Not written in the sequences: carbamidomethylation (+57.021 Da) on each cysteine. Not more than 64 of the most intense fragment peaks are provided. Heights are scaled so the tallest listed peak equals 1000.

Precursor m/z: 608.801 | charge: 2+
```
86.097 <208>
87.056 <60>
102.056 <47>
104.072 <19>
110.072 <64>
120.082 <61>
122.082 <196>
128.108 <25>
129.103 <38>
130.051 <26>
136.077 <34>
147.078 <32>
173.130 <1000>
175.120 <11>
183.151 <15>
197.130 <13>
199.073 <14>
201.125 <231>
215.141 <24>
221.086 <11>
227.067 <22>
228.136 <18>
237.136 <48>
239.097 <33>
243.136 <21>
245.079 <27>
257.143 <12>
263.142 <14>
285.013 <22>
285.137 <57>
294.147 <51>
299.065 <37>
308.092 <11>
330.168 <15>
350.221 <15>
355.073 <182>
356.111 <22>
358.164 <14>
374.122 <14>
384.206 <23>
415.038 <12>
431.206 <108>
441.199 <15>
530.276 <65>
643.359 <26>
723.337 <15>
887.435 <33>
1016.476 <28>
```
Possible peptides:
#1 SLEDEIVHFQ 99%
Modified residues: none
Elemental formula: C54H81N13O19
Calculated mass: 1215.5772 Da
Cleavages seen: 7 of 9
Order not shown by the fragments: S1-L2, D4-E5
Peak assignments: {"imm(L/I)": 86.097, "imm(E)": 102.056, "imm(H)": 110.072, "imm(F)": 120.082, "y1-NH3": 130.051, "y1": 147.078, "a2": 173.130, "b2": 201.125, "int(LE-CO)": 215.141, "int(ED-H2O)": 227.067, "int(VH)": 237.136, "int(LE)": 243.136, "int(ED)": 245.079, "int(HF-CO)": 257.143, "int(HF)": 285.137, "y2": 294.147, "b3": 330.168, "int(IVH)": 350.221, "int(EDE-H2O)": 356.111, "int(LED)": 358.164, "int(EDE)": 374.122, "int(VHF)": 384.206, "y3": 431.206, "y4": 530.276, "y5": 643.359, "y7": 887.435, "y8": 1016.476}

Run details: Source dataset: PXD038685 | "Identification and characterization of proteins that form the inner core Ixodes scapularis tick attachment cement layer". Organisms in this study: Ixodes scapularis and Oryctolagus cuniculus. Recorded for this sample: extract: urea protein extract, trypsin digest. The proteins underwent trypsin digestion. Source instrument: Q Exactive HF.